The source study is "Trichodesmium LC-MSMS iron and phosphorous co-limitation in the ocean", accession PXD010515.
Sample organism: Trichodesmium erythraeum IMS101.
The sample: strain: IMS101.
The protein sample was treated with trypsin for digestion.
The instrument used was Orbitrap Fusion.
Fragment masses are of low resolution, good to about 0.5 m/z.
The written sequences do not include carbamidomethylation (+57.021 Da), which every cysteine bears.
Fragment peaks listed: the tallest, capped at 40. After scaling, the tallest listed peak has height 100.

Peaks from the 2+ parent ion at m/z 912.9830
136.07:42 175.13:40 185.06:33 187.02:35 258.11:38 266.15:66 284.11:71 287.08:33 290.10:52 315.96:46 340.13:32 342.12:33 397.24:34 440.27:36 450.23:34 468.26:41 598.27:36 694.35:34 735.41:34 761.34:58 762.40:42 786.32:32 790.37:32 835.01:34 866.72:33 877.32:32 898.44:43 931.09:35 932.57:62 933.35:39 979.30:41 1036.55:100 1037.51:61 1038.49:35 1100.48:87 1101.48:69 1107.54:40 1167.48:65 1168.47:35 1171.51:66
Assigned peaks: 761.34 y7; 1100.48 y10; 1171.51 y11; 877.32 y16^2+; 258.11 b2; 1101.48 y10 M+1
Candidates: {"AWPSVLAPEIVAM(ox)EPAK": "90%"}
Molecular formula: C84H133N19O24S
Calculated mass: 1823.9492 Da
Precursor mass error: +1.3 ppm
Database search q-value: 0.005
Neutral mass: 1823.951 Da